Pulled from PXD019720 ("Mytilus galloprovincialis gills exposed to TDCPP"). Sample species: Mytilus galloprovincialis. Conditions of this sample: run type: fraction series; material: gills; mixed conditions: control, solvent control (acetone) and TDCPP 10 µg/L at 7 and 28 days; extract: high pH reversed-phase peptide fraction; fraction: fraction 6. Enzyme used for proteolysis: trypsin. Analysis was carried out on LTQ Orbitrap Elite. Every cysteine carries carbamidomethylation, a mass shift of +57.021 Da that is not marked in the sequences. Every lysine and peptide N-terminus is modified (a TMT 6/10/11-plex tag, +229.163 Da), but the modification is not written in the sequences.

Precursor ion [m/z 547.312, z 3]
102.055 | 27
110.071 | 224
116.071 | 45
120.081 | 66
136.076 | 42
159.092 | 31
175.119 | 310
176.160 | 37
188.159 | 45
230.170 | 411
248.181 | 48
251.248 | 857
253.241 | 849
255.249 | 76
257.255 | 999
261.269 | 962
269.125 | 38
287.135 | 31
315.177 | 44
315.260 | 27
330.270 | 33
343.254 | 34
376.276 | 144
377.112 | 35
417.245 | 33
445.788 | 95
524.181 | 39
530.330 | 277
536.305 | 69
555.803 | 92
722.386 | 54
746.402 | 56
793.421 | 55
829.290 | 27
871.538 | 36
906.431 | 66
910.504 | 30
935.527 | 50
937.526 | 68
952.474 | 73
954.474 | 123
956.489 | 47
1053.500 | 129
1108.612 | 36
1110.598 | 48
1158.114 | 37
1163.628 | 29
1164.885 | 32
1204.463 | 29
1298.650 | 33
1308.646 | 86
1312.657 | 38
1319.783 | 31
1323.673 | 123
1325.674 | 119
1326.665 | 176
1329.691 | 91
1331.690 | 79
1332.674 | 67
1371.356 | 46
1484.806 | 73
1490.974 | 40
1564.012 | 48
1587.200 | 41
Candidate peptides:
- KFCTDIIER (confidence 90%)
PTMs: only the fixed ones | Formula: C67[13C]8H124N16[15N]2O20S | Theoretical neutral mass: 1638.9169 Da | Share of listed intensity explained: 19% | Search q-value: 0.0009 | Organism: Mytilus galloprovincialis | Precursor neutral mass: 1638.914 Da
Ion assignments: 102.055 [E immonium], 120.081 [F immonium], 175.119 [y1+], 230.170 [whole tag], 287.135 [y2-NH3+], 417.245 [y3+], 530.330 [y4+], 555.803 [b5++], 746.402 [y6+], 906.431 [y7+], 1053.500 [y8+], 1110.598 [b5+]